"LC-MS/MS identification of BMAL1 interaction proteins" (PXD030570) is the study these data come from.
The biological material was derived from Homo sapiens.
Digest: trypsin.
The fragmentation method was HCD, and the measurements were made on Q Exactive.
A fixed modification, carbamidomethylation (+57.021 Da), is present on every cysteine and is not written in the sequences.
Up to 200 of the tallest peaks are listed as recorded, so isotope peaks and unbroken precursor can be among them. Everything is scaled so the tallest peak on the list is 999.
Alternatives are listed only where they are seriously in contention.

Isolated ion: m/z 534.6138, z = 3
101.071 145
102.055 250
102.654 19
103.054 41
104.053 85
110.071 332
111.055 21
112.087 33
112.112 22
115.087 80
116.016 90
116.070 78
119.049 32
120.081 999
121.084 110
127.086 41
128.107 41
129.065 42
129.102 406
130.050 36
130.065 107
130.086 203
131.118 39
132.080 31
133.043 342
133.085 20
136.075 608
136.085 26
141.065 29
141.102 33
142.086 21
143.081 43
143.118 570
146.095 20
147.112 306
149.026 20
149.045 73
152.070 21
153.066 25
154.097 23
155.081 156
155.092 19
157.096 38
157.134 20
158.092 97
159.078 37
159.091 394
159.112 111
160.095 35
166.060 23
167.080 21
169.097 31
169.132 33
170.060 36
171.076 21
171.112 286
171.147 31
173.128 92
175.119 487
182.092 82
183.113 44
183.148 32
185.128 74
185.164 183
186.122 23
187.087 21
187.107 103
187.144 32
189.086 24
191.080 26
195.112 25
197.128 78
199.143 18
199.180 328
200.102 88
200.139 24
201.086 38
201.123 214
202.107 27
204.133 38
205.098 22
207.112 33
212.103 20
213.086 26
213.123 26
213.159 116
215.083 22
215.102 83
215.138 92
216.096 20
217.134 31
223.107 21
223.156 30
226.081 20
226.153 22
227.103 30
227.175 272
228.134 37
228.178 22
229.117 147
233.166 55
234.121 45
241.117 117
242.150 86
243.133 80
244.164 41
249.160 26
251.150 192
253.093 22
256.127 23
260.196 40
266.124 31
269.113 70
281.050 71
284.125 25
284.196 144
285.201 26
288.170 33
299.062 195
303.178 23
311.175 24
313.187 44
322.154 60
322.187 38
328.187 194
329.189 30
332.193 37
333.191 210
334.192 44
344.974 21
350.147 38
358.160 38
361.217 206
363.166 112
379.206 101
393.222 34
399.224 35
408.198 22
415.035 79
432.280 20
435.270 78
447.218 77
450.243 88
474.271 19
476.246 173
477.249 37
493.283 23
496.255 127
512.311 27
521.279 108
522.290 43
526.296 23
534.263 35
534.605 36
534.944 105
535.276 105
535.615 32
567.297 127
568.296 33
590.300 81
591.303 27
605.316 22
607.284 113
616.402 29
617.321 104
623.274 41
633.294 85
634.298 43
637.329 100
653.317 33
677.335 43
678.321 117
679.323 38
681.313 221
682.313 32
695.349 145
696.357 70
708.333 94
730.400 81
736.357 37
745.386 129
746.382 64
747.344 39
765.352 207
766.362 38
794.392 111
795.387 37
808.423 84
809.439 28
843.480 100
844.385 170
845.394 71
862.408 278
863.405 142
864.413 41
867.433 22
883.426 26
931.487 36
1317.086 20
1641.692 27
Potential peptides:
#1 LHQAACLIQAYWK, 0.99
Modifications: only the fixed ones
Explained intensity: 30%
Backbone bonds with an ion: 11 of 12
From protein: IQ calmodulin-binding motif-containing protein 1 (IQCB1, Q15051)
Residues: 294-306
Precursor neutral mass: 1600.820 Da
Explained peaks:
| m/z | ion |
|---|---|
| 136.075 | immonium Y |
| 129.102 | y1-H2O |
| 159.091 | immonium W |
| 133.043 | immonium C(cam) |
| 110.071 | immonium H |
| 147.112 | y1 |
| 681.313 | b6 |
| 333.191 | y2 |
| 130.086 | y1-NH3 |
| 251.150 | b2 |
| 476.246 | int IQAY |
| 101.071 | immonium Q |
| 695.349 | y5 |
| 496.255 | y3 |
| 567.297 | y4 |
| 678.321 | y5-NH3 |
| 363.166 | int QAY |
| 794.392 | b7 |
| 521.279 | b5 |
| 379.206 | b3 |
| 450.243 | b4 |
| 808.423 | y6 |
| 696.357 | y5 13C |
| 313.187 | int IQA |
| 334.192 | y2 13C |
| 679.323 | y5-NH3 13C |
| 736.357 | y12-NH3++ |
| 477.249 | int IQAY 13C |
| 160.095 | immonium W 13C |
| 653.317 | a6 |
| 568.296 | y4 13C |
| 682.313 | b6 13C |
| 223.156 | a2 |
| 493.283 | a5 |
| 408.198 | int HQAA |